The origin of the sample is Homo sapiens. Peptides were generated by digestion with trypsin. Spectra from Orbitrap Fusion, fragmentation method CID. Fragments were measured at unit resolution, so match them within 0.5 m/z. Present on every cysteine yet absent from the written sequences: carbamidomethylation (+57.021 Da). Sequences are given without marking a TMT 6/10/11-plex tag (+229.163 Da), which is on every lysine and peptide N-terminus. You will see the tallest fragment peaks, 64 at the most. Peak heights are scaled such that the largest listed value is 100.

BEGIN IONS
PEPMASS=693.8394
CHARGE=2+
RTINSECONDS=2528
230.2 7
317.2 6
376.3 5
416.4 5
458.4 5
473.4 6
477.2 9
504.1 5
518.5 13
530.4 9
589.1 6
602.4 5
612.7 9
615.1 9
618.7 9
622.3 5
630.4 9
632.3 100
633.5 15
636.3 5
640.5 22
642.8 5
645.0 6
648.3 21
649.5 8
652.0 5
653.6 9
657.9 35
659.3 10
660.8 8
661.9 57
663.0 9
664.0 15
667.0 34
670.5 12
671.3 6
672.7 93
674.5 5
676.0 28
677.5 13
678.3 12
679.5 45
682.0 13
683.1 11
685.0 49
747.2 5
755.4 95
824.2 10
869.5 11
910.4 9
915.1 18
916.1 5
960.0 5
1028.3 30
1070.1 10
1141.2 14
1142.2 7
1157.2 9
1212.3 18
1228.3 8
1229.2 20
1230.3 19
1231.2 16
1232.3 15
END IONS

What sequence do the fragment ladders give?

Neutral mass 1385.664 Da (precursor m/z 693.8394, 2+).

y series, read from the C-terminus, starting from water plus a proton (19.018):
y(n) 632.3: +613.3 = an unread stretch
y(n) 747.2: +114.9 = D
y(n) 910.4: +163.2 = Y
The whole peptide (MH+) lies 476.3 above the last y ion, matching a gap that could be C(+57.02) + S, after taking off the terminal +229.16

b series, read from the N-terminus, beginning at a proton (1.007):
b1 317.2: +316.2 = S with the terminal +229.16
b2 477.2: +160.0 = C(+57.02)
b4 755.4: +278.2 = a gap that could be D + Y, or F + M, or M + M(+15.99)
b5 915.1: +159.7 = C(+57.02)
b6 1028.3: +113.2 = L/I
Spacing between the final b ion and MH+ minus water: 340.4 = an unread stretch

These steps get as far as SCYDCL<340.4>, leaving the gaps open. Leu and Ile weigh the same, so both are written L.

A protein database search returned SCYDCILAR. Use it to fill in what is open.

340.4 Da is LAR, whose residues add up to 340.222.
The peptide's calculated mass is 1385.663 Da.

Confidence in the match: high, 99%
Ion assignments:
  317.2 b1
  477.2 b2
  622.3 b3-H2O
  632.3 y5
  685.0 precursor-H2O++
  747.2 y6
  755.4 b4
  910.4 y7
  915.1 b5
  916.1 b5 isotope
  1028.3 b6